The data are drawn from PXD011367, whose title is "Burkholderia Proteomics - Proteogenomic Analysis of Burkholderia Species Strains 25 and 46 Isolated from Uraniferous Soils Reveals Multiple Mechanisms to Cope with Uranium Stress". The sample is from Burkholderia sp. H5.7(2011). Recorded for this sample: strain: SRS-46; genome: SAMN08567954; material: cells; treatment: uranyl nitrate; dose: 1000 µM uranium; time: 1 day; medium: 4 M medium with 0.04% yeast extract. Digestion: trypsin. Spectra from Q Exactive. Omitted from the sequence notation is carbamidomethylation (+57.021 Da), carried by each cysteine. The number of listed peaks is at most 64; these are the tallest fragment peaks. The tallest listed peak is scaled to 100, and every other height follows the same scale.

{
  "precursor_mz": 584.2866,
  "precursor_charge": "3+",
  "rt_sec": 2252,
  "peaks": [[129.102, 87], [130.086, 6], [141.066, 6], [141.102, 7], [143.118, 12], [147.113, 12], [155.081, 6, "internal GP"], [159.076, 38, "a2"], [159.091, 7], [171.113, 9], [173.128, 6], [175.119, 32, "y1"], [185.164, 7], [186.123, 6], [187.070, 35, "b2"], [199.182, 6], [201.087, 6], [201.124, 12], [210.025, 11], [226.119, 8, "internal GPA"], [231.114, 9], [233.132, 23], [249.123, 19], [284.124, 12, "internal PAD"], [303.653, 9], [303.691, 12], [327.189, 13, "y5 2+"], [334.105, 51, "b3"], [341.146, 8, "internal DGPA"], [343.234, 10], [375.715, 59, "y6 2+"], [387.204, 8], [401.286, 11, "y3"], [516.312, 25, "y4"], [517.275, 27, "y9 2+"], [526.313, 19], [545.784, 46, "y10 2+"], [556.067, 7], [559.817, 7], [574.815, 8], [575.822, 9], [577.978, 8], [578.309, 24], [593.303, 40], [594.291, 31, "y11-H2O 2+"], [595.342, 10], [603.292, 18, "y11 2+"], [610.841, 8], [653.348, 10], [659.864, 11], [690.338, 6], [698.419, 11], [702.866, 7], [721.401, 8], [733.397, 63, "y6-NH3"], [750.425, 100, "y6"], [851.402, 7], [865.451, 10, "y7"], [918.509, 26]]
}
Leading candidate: GEM[Oxidation]IVDGPADPHDILR
How sure: 99%
Other possibilities: none found
Precursor mass error: +1.4 ppm
Share of listed intensity explained: 53%
Bonds covered: 11 of 15
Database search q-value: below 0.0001
Residues the ladder does not order: G1-E2, I4-V5, P8-A9